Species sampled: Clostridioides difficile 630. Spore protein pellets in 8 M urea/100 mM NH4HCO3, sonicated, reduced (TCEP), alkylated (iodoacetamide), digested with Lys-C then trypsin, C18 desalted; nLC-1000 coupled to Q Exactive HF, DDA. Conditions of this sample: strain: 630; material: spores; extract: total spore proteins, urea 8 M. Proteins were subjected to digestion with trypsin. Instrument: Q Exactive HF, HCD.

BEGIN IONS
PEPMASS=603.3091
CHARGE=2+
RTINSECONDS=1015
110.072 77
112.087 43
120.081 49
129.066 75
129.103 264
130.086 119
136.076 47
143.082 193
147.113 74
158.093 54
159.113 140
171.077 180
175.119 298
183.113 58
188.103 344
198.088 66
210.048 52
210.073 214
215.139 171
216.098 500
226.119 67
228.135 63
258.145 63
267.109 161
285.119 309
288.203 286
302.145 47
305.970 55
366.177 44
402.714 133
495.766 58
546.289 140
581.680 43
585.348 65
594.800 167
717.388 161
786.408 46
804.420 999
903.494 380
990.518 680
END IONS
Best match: NTSVSN[Deamidated]GKELR - probable, 90%
Mods: deamidation on N6
Calculated monoisotopic mass: 1204.6048 Da
Mass error: -0.9 ppm
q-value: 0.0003
Source protein: Glycogen biosynthesis protein (glgD, Q18A80)
Location: 351-361
Annotation: {"y7": 804.420, "y9": 990.518, "b2": 216.098, "y8": 903.494, "a2": 188.103, "b3-H2O": 285.119, "y1": 175.119, "y2": 288.203, "p-NH3^2": 594.800, "y6": 717.388, "y10^2": 546.289, "y7^2": 402.714, "b2-H2O": 198.088, "internal KE": 258.145, "y9^2": 495.766, "y1-NH3": 158.093, "y7-H2O": 786.408, "Imm-R-NH3": 112.087}